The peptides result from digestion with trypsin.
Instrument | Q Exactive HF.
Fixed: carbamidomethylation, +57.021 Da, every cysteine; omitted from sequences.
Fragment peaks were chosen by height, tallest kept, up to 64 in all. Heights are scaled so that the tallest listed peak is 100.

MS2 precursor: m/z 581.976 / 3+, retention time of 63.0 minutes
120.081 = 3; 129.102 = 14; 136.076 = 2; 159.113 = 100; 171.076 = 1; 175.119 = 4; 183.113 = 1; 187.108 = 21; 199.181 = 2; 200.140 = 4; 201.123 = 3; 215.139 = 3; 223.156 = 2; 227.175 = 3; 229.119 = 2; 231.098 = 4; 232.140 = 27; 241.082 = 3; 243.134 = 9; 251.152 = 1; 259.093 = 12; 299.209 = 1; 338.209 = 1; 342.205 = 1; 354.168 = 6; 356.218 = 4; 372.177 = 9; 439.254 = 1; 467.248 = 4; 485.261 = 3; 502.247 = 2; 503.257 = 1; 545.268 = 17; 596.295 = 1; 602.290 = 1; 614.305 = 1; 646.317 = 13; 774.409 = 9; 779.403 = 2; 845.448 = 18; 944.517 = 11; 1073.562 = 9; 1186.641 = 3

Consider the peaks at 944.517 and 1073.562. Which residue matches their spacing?
A difference of 129.045 is observed; it matches glutamate (E), residue mass 129.043.

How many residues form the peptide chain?
Length: 16 residues.

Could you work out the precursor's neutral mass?
With 1.00728 as the proton mass, (m/z − 1.00728) × 3 = 1742.906 Da.

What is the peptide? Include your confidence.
{"SVEELLEVAKTPTDGR": "firm, 99%"}

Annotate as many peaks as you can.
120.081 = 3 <n/a>; 129.102 = 14 <n/a>; 136.076 = 2 <n/a>; 159.113 = 100 <a2>; 171.076 = 1 <n/a>; 175.119 = 4 <y1>; 183.113 = 1 <n/a>; 187.108 = 21 <b2>; 199.181 = 2 <int. LL-CO>; 200.140 = 4 <int. AK>; 201.123 = 3 <int. VE-CO>; 215.139 = 3 <int. EL-CO>; 223.156 = 2 <n/a>; 227.175 = 3 <int. LL>; 229.119 = 2 <int. VE>; 231.098 = 4 <int. EE-CO>; 232.140 = 27 <y2>; 241.082 = 3 <int. EE-H2O>; 243.134 = 9 <int. EL>; 251.152 = 1 <n/a>; 259.093 = 12 <int. EE>; 299.209 = 1 <int. VAK>; 338.209 = 1 <int. ELL-H2O>; 342.205 = 1 <int. LEV>; 354.168 = 6 <int. EEL-H2O>; 356.218 = 4 <int. ELL>; 372.177 = 9 <int. EEL>; 439.254 = 1 <n/a>; 467.248 = 4 <n/a>; 485.261 = 3 <int. EELL>; 502.247 = 2 <n/a>; 503.257 = 1 <n/a>; 545.268 = 17 <y5>; 596.295 = 1 <n/a>; 602.290 = 1 <n/a>; 614.305 = 1 <n/a>; 646.317 = 13 <y6>; 774.409 = 9 <y7>; 779.403 = 2 <y14^2>; 845.448 = 18 <y8>; 944.517 = 11 <y9>; 1073.562 = 9 <y10>; 1186.641 = 3 <y11>